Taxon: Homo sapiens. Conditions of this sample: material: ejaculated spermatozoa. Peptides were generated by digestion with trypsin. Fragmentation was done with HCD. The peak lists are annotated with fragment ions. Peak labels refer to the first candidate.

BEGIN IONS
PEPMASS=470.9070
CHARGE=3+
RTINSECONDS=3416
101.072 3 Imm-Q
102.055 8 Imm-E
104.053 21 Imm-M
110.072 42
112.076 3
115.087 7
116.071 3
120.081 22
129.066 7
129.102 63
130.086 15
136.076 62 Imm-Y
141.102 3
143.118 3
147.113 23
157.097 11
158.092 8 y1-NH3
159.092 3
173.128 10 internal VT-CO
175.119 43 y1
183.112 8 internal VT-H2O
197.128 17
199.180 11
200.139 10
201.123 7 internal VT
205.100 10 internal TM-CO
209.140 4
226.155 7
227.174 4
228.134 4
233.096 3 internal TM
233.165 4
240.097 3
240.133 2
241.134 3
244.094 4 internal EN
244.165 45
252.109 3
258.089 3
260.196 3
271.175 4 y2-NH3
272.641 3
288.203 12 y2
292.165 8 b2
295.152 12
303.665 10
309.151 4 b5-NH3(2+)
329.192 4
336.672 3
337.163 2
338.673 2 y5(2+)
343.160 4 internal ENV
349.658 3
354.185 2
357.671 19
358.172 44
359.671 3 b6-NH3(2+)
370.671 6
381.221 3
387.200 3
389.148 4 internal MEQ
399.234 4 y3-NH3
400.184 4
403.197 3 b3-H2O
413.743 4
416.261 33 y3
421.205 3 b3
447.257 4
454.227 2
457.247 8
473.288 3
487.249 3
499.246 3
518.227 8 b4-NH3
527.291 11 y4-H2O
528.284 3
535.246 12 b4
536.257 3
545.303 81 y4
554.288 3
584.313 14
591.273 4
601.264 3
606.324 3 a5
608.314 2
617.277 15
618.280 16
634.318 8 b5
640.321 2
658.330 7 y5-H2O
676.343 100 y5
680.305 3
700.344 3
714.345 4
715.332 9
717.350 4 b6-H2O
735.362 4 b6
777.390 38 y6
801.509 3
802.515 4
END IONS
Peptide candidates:
1. YKENVTMEQLR: almost certain, 99%
Formula: C60H99N17O20S | Calculated monoisotopic mass: 1409.6973 Da | Intensity explained: 49% | Bond coverage: 9 of 10 | Order taken from the database: Y1-K2